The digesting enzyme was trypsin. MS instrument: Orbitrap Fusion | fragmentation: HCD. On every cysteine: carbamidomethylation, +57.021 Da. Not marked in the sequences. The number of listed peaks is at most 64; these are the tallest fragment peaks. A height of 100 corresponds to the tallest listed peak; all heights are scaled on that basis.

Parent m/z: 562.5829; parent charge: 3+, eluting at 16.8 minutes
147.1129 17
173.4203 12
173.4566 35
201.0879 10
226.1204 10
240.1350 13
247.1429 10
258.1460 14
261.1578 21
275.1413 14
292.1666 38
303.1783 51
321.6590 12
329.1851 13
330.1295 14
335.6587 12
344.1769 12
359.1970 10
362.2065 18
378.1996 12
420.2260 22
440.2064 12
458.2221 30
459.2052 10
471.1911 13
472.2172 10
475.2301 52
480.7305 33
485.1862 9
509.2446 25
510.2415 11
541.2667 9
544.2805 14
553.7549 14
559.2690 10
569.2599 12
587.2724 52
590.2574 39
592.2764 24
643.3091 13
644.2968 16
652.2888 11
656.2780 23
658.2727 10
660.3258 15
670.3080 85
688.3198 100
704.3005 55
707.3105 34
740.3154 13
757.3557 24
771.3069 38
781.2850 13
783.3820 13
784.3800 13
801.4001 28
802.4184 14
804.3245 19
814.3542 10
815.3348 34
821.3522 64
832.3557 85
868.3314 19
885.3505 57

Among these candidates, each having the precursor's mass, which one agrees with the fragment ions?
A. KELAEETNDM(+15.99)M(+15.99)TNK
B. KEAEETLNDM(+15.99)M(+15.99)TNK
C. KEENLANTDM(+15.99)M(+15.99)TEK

KEAEETLNDM(+15.99)M(+15.99)TNK, labeled B. A count of matched b and y ions gives 11 for A, 13 for B and 2 for C.

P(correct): 0.99
Identified fragments: 147.11 -> y1, 201.09 -> internal EA, 240.14 -> b2-H2O, 258.15 -> b2, 261.16 -> y2, 329.19 -> b3, 330.13 -> internal EAE, 335.66 -> b6-H2O^2, 362.21 -> y3, 458.22 -> b4, 509.24 -> y4, 569.26 -> b5-H2O, 587.27 -> b5, 592.28 -> y5-CH4SO, 656.28 -> y5, 660.33 -> a6, 670.31 -> b6-H2O, 688.32 -> b6, 704.30 -> b12-H2O^2, 707.31 -> y6-CH4SO, 771.31 -> y6, 784.38 -> b7-NH3, 801.40 -> b7, 821.35 -> y7-CH4SO, 868.33 -> y7-NH3, 885.35 -> y7